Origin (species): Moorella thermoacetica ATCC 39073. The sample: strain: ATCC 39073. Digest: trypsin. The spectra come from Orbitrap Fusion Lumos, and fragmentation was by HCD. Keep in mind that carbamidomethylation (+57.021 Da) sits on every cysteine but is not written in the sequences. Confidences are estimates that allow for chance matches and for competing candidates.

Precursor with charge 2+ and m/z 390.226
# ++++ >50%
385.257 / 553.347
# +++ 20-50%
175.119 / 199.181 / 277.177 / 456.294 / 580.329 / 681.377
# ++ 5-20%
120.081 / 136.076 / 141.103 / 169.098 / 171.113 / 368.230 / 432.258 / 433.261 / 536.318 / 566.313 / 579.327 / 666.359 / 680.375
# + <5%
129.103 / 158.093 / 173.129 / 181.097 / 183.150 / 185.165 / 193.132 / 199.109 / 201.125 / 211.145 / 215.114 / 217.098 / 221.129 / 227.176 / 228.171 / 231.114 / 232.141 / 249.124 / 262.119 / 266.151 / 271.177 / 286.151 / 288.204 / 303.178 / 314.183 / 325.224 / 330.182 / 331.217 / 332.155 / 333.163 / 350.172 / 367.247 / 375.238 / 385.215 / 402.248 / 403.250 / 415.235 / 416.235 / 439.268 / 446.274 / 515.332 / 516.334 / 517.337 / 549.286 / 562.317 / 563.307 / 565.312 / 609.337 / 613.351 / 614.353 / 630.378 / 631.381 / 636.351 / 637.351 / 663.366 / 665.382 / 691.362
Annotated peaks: 175.12 y1 | 288.20 y2 | 375.24 y3 | 446.27 y4 | 609.34 y5 | 666.36 y6 | 171.11 b2 | 158.09 y1-NH3 | 271.18 y2-NH3 | 136.08 imm Y
Leading candidate: LGYASLR
Match probability: 90%
Mods: none
Share of listed intensity explained: 11%
Stretches of unproven order: none